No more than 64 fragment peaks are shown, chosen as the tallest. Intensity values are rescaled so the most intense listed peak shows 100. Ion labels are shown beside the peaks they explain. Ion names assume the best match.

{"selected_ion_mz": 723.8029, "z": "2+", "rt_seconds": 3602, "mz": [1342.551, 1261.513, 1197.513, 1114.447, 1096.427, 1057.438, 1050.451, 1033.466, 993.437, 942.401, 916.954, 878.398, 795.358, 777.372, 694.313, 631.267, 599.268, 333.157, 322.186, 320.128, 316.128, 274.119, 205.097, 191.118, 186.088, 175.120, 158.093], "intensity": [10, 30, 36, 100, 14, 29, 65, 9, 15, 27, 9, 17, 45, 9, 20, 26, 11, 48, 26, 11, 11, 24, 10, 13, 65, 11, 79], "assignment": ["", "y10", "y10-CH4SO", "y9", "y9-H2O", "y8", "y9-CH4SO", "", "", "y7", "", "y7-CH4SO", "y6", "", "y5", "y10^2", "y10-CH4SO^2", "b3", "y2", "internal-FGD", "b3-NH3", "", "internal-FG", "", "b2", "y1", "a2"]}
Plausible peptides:
- NAFGDM(+15.99)TNEEFR (99%)
Modifications: oxidation on M6; Theoretical neutral mass: 1445.5881 Da; Mass error: +2.1 ppm; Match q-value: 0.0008; Cleavage: one end was not made by the enzyme; Stretches of unproven order: N1-A2, N8-E10

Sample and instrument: Proteins were cut into peptides with trypsin. MS2 spectra: HCD, acquired on Orbitrap Exploris 480.